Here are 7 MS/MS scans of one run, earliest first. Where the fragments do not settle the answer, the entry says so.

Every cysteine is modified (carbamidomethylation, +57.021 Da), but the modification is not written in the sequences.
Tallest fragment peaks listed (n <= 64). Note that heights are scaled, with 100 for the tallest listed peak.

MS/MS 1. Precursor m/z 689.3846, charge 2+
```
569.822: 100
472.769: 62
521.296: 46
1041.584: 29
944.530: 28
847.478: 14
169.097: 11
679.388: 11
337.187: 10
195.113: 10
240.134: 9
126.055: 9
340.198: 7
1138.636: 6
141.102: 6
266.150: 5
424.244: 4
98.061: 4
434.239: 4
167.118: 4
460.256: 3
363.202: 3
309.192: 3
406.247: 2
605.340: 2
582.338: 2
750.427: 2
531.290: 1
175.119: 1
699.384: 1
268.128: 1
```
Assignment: no confident match

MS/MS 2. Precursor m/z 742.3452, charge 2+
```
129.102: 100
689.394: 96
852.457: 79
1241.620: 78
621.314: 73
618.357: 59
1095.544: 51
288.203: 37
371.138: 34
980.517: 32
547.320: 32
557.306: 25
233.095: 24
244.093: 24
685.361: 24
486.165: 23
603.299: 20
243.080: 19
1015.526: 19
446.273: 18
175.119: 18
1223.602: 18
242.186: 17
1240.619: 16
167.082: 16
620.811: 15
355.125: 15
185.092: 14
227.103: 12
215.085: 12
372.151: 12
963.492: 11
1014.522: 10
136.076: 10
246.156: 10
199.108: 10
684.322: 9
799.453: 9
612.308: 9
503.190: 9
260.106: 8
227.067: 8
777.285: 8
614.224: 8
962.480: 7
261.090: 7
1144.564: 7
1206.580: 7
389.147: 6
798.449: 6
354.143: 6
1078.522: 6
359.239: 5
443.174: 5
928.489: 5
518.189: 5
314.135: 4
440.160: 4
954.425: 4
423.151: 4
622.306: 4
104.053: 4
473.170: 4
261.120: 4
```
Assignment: no confident match

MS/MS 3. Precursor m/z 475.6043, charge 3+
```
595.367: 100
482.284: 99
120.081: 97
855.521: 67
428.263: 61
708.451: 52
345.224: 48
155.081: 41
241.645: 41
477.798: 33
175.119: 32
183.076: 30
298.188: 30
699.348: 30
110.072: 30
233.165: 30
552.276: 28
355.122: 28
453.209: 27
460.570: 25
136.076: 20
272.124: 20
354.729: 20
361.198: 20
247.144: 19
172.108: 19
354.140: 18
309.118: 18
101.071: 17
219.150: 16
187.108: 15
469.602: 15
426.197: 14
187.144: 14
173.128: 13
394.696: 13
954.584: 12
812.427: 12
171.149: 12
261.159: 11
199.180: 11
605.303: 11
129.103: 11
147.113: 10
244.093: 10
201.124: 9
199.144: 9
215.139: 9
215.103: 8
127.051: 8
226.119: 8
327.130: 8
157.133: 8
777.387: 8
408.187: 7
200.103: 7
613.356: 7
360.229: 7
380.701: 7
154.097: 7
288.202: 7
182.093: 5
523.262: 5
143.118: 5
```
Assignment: unassigned

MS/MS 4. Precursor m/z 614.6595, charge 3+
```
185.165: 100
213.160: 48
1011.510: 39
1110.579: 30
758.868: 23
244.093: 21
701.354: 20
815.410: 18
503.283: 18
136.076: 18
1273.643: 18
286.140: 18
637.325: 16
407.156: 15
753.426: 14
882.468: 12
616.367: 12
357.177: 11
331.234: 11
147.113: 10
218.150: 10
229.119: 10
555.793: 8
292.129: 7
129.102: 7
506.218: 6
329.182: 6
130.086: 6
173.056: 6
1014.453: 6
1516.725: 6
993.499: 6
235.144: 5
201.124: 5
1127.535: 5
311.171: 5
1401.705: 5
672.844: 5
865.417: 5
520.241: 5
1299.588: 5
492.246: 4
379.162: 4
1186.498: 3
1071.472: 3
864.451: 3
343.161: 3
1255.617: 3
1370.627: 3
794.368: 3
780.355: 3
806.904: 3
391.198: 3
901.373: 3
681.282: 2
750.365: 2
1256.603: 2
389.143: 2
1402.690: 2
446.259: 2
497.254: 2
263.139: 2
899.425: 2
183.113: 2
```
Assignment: no reliable match

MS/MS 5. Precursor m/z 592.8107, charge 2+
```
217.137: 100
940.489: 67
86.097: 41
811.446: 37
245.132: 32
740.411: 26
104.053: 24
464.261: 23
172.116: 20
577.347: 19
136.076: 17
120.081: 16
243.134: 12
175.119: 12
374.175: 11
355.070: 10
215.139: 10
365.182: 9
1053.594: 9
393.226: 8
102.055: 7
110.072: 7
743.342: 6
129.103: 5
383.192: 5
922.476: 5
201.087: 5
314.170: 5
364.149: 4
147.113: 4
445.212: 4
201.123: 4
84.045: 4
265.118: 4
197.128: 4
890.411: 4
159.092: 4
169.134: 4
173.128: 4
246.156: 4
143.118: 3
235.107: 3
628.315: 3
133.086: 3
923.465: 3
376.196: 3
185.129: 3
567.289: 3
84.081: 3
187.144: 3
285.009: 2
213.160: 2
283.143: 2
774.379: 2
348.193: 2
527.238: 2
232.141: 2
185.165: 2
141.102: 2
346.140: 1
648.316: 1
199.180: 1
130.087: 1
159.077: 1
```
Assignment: none found

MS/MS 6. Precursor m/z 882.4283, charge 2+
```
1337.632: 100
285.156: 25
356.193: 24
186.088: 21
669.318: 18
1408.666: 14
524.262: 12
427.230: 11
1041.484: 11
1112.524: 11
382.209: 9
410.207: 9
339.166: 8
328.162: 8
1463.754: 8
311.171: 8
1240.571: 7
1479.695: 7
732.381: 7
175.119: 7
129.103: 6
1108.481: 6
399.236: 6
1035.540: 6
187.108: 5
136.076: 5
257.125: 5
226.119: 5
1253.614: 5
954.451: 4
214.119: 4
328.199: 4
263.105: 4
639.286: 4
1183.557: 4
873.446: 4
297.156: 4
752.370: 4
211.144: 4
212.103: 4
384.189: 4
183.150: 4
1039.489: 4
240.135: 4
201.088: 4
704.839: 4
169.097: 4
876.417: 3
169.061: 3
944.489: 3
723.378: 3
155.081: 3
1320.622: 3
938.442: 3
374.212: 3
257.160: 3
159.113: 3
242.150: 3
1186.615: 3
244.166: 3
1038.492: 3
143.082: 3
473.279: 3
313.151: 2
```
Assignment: FDESVEIAMNLGVDPK (tentative, 55%)
Peaks accounted for:
y2: 244.166
y8: 873.446
y9: 944.489
y11: 1186.615
b2: 263.105
y1-H2O: 129.103

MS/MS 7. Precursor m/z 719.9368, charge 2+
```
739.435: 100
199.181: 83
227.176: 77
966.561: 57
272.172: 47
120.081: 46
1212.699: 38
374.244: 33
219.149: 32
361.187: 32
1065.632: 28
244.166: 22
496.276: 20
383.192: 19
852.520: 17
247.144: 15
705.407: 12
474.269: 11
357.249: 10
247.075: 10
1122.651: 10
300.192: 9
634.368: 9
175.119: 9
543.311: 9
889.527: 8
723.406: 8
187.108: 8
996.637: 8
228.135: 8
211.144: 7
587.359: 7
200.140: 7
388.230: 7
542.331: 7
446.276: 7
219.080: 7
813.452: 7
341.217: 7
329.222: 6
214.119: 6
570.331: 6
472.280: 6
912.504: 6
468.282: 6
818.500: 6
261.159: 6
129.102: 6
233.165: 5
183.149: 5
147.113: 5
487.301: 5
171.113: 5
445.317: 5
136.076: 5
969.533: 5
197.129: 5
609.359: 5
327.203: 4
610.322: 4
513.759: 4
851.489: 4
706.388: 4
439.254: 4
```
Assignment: unknown

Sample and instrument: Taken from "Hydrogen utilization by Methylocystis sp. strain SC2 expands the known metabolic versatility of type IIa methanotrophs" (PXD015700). Origin (species): Methylocystis hydrogenophila. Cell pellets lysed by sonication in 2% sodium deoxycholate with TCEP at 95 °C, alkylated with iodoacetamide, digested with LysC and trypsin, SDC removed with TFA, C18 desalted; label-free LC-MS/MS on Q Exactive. Digestion protease: trypsin. For these measurements the instrument was Q Exactive.